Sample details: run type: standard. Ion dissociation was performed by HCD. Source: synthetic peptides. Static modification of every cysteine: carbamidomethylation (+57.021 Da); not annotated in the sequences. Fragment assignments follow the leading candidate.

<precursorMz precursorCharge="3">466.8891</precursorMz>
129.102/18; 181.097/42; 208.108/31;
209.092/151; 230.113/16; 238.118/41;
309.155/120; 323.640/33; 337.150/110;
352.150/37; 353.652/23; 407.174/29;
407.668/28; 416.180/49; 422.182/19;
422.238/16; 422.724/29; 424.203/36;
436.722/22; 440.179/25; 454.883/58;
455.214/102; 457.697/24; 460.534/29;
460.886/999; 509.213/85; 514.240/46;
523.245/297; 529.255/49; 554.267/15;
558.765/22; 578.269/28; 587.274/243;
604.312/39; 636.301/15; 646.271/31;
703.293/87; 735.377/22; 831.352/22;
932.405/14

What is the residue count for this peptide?
The peptide has 13 residues.

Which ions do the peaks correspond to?
208.108 b2-H2O
209.092 b2-NH3
230.113 int. TQ
323.640 y5++
337.150 b4-NH3
352.150 y6++
407.174 y7-H2O++
407.668 y7-NH3++
416.180 y7++
422.182 y3
424.203 y12+++
436.722 b9-H2O++
457.697 y8-H2O++
460.886 p-H2O+++
509.213 y4
514.240 y9-H2O++
523.245 y9++
558.765 y10++
578.269 y11-H2O++
587.274 y11++
646.271 y5
703.293 y6
735.377 b8-H2O
831.352 y7
932.405 y8

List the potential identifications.
QPGALTQGHSCSR (almost certain, 99%)